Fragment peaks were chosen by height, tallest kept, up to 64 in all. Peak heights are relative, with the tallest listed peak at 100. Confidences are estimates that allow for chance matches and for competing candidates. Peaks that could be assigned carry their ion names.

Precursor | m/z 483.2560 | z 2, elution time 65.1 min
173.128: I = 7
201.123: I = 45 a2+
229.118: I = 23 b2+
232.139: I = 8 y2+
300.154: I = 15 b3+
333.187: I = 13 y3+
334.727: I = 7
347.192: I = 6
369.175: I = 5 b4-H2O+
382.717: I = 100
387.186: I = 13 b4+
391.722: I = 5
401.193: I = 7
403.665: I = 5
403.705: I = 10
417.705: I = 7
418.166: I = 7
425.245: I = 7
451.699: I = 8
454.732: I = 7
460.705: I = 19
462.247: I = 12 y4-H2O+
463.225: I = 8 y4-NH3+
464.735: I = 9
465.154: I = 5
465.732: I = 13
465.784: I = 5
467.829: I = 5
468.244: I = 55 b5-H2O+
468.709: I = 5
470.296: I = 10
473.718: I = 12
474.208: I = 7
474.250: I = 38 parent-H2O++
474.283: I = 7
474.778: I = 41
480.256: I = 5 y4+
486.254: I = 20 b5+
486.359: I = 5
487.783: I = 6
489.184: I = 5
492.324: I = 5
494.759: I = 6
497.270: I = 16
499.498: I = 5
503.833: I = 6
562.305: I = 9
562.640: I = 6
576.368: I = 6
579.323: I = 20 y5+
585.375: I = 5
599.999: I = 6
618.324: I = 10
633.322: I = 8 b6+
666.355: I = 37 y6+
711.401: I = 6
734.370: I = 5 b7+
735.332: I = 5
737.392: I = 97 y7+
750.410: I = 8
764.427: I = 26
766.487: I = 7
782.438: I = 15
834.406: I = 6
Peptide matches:
* DIASVFTGR - 0.99
Modified residues: none; Formula: C42H68N12O14; Precursor mass error: -0.4 ppm; Bonds covered: 6 of 8; From protein: Semaphorin-6A (SEMA6A, Q9H2E6); Precursor neutral mass: 964.497 Da; Residues the ladder does not order: D1-I2, G8-R9

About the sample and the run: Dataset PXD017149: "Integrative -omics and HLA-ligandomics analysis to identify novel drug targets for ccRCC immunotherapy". The sample comes from Homo sapiens. Experimental condition: material: tumor tissue; clinical group: clear cell renal cell carcinoma; extract: HLA class I peptides (W6/32 immunoprecipitation). Enzyme: none (no digestion step). Instrument: LTQ Orbitrap, CID.